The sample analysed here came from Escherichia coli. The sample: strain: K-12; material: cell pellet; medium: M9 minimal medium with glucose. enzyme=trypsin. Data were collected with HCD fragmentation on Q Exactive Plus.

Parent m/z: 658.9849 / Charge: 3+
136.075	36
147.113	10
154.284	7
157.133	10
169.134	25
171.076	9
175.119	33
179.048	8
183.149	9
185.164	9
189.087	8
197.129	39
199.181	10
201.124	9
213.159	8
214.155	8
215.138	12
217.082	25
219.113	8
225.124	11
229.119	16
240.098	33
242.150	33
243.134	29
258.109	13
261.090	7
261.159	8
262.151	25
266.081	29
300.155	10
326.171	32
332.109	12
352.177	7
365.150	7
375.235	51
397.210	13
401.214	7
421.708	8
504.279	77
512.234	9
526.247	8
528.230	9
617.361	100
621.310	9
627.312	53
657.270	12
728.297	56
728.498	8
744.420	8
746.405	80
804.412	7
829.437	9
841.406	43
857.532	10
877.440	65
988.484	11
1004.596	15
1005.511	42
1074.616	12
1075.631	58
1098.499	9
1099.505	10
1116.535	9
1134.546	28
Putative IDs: {"TDDPVEAIEQMEIELSR": "99%"}
Modified residues: none | Elemental formula: C82H135N21O33S | Calculated mass: 1973.9252 Da | Error: +3.9 ppm | Matched intensity: 62% | Backbone bonds with an ion: 13 of 16 | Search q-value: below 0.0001 | Organism: Escherichia coli | Precursor neutral mass: 1973.933 Da
Matched peaks: 169.13 -> int. PV-CO, 175.12 -> y1, 189.09 -> a2, 197.13 -> int. PV, 201.12 -> int. LS, 215.14 -> int. IE-CO, 217.08 -> b2, 225.12 -> int. IE-H2O, 229.12 -> int. VE, 240.10 -> int. EQ-H2O, 243.13 -> int. IE, 258.11 -> int. EQ, 261.09 -> int. ME, 262.15 -> y2, 300.16 -> int. VEA, 326.17 -> int. PVE, 332.11 -> b3, 375.24 -> y3, 397.21 -> int. PVEA, 504.28 -> y4, 528.23 -> b5, 617.36 -> y5, 657.27 -> b6, 746.41 -> y6, 877.44 -> y7, 988.48 -> y8-NH3, 1005.51 -> y8, 1098.50 -> b10, 1099.51 -> b10 M+1, 1116.54 -> y9-H2O, 1134.55 -> y9